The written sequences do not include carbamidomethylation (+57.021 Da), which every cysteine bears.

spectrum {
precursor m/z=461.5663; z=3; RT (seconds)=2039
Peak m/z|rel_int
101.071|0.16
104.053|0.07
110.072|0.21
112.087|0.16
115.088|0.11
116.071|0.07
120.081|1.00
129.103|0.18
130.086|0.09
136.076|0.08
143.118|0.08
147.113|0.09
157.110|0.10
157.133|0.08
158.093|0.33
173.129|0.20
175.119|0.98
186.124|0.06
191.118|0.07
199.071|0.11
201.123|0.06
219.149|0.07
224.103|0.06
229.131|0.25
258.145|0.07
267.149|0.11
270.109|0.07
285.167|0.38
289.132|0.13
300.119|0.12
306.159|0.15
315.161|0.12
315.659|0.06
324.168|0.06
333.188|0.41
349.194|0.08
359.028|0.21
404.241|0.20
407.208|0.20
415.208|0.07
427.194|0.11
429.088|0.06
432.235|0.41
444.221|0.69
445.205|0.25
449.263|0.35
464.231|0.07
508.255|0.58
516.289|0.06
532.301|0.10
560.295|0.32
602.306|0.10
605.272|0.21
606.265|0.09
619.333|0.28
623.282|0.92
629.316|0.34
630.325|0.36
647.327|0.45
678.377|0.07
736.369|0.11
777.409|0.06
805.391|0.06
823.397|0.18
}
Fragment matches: 175.119 -> y(1), 306.159 -> y(2), 407.208 -> y(3), 508.255 -> y(4), 623.282 -> y(5), 736.369 -> y(6), 823.397 -> y(7), 285.167 -> b(2), 432.235 -> b(3), 560.295 -> b(4), 647.327 -> b(5), 324.168 -> b(5)^2+, 157.110 -> y(1)-H2O, 158.093 -> y(1)-NH3, 289.132 -> y(2)-NH3, 605.272 -> y(5)-H2O, 805.391 -> y(7)-H2O, 415.208 -> b(3)-NH3, 629.316 -> b(5)-H2O, 315.161 -> b(5)-H2O^2+, 404.241 -> a(3), 532.301 -> a(4), 619.333 -> a(5), 173.129 -> SL-CO internal, 201.123 -> SL internal, 101.071 -> imm(Q), 104.053 -> imm(M), 112.087 -> imm(R-NH3), 120.081 -> imm(F)
Call: RQFQSLDTTMR
Reliability: 99%
Could also be: none
Mods: none | Formula: C57H95N19O19S | Calculated monoisotopic mass: 1381.6772 Da | Precursor error: -0.1 ppm | Source protein: Formimidoyltransferase-cyclodeaminase (FTCD, O95954) | Species: Homo sapiens

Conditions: The biological material was derived from Homo sapiens. Conditions of this sample: material: liver tissue; method: LC-MS/MS, Q Exactive HF. Cleaved with trypsin. Fragmentation technique: HCD.